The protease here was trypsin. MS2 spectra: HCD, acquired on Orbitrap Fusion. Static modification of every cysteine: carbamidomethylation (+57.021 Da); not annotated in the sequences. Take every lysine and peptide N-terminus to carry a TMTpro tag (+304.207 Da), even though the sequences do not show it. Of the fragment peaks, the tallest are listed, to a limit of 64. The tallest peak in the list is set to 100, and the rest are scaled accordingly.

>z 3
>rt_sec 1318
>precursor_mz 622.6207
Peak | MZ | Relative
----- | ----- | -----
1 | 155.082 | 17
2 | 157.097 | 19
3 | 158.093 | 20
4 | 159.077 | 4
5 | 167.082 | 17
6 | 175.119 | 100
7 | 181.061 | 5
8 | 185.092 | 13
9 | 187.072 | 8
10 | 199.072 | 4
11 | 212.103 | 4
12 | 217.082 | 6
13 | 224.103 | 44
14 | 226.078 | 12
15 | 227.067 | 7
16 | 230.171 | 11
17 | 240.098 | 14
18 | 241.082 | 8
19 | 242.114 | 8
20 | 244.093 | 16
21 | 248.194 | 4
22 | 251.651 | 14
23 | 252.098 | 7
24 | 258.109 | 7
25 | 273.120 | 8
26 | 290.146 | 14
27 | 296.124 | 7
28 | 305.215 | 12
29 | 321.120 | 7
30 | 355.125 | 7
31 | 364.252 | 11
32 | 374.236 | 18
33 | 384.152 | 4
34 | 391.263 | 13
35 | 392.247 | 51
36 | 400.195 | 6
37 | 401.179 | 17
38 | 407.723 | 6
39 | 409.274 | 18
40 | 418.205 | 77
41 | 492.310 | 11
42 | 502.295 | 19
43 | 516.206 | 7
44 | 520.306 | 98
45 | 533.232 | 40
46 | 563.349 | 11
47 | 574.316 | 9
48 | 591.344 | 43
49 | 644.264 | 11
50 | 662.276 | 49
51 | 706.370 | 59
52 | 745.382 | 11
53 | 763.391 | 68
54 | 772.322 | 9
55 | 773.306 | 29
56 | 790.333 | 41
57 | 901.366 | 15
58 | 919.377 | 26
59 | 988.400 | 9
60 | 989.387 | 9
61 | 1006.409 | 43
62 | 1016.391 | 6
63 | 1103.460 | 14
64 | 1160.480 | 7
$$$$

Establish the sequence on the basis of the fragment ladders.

Precursor neutral mass is 1864.840 Da (m/z 622.6207, charge state 3+).

y series, read from the C-terminus, starting from water plus a proton (19.018):
y1 175.119: +156.101 = R
y2 290.146: +115.027 = D
y3 418.205: +128.059 = Q
y4 533.232: +115.027 = D
y5 662.276: +129.044 = E
y6 790.333: +128.057 = Q
y7 919.377: +129.044 = E
y8 1006.409: +87.032 = S
y9 1103.460: +97.051 = P
y10 1160.480: +57.020 = G
Interval from the last y ion to the full peptide (MH+): 705.37 = a gap of unknown composition

b series, reading in from the N-terminus, initial value a proton (1.007):
b1 392.247: +391.240 = S with the terminal +304.21
b2 520.306: +128.059 = Q
b3 591.344: +71.038 = A
b4 706.370: +115.026 = D
b5 763.391: +57.021 = G

The matching peptide is SQADGPSEQEDQDR; 1864.836 Da is its calculated mass.

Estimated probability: 0.99
Fragment assignments: 175.119 (y1), 290.146 (y2), 418.205 (y3), 533.232 (y4), 662.276 (y5), 790.333 (y6), 919.377 (y7), 1006.409 (y8), 1103.460 (y9), 1160.480 (y10), 392.247 (b1), 520.306 (b2), 591.344 (b3), 706.370 (b4), 763.391 (b5), 158.093 (y1-NH3), 273.120 (y2-NH3), 400.195 (y3-H2O), 401.179 (y3-NH3), 516.206 (y4-NH3), 644.264 (y5-H2O), 772.322 (y6-H2O), 773.306 (y6-NH3), 901.366 (y7-H2O), 988.400 (y8-H2O), 989.387 (y8-NH3), 502.295 (b2-H2O), 574.316 (b3-NH3), 745.382 (b5-H2O), 364.252 (a1), 492.310 (a2), 563.349 (a3), 155.082 (int(GP)), 157.097 (int(PS-CO)), 159.077 (int(AD-CO)), 167.082 (int(PS-H2O)), 185.092 (int(PS)), 187.072 (int(AD)), 199.072 (int(SE-H2O)), 217.082 (int(SE)), 224.103 (int(GPS-H2O)), 240.098 (int(EQ-H2O)), 242.114 (int(GPS)), 244.093 (int(DQ)), 258.109 (int(EQ)), 305.215 (whole tag)